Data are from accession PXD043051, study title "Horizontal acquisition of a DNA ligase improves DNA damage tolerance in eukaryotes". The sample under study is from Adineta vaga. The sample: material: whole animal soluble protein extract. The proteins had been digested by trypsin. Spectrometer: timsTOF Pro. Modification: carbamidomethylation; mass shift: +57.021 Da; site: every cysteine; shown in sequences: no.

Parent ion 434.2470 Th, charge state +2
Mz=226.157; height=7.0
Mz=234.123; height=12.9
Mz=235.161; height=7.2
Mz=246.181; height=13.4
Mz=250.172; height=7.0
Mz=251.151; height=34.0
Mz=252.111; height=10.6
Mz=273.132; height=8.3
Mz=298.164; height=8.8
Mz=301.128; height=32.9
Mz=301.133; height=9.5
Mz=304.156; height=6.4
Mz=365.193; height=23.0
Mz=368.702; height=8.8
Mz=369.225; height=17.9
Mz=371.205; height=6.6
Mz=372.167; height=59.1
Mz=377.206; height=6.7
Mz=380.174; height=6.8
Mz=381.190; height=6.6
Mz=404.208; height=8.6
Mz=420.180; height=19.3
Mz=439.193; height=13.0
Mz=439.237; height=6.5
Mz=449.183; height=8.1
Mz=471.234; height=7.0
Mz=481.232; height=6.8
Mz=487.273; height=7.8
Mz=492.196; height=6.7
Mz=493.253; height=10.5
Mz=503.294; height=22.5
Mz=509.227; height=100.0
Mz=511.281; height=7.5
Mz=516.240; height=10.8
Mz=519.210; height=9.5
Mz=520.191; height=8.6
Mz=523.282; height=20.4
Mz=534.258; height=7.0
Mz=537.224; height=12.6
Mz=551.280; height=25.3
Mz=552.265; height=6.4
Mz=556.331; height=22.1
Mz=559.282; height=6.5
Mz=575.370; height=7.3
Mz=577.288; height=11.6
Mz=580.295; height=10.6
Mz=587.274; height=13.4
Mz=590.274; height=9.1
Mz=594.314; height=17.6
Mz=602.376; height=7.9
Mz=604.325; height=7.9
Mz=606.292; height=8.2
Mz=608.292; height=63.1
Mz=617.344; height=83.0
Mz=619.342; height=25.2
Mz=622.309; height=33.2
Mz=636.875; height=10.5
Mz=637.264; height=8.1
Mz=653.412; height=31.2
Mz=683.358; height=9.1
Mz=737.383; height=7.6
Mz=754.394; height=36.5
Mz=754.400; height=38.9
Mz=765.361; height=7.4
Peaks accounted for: 246.18: y2, 251.15: b2, 365.19: b3, 372.17: internal-NWA, 471.23: internal-NWAV, 503.29: y4, 509.23: internal-HNWA, 551.28: b4, 594.31: a5, 617.34: y5, 622.31: b5, 737.38: y6-NH3, 754.40: y6
Potential peptides:
- LHNWAVK (very likely)
Formula: C41H62N12O9
Monoisotopic mass: 866.4763 Da
Share of listed intensity explained: 42%
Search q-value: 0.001
Observed mass: 866.479 Da